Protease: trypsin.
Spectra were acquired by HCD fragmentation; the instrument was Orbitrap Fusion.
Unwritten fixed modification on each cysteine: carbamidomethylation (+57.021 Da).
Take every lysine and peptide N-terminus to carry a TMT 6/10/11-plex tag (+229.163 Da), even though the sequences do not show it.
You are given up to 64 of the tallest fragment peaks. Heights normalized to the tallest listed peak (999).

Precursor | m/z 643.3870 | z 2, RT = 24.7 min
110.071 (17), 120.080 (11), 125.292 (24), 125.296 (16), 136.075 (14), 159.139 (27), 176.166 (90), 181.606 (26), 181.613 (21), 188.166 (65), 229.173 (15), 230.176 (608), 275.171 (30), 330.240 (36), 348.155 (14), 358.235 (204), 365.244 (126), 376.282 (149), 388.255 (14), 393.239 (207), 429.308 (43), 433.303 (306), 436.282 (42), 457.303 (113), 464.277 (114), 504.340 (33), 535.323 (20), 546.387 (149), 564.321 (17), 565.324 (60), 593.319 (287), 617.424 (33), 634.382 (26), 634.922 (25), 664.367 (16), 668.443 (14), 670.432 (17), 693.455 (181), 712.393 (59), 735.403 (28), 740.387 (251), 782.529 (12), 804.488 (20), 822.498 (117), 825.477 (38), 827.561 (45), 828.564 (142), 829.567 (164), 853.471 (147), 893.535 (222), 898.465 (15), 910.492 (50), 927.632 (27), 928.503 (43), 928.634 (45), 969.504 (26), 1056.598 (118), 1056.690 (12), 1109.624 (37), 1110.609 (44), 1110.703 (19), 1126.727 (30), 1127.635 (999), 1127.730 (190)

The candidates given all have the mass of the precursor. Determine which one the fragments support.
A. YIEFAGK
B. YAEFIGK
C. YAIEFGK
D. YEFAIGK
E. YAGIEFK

Selected: B, YAEFIGK.

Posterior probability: 99%
Peaks accounted for: 433.303 [y2+], 593.319 [b3+], 740.387 [b4+], 893.535 [y6+], 393.239 [b1+], 693.455 [y4+], 376.282 [y1+], 546.387 [y3+], 853.471 [b5+], 365.244 [a1+], 822.498 [y5+], 464.277 [b2+], 565.324 [a3+], 712.393 [a4+], 910.492 [b6+], 436.282 [a2+], 825.477 [a5+], 634.382 [precursor-H2O++], 804.488 [y5-H2O+], 136.075 [imm(Y)], 120.080 [imm(F)]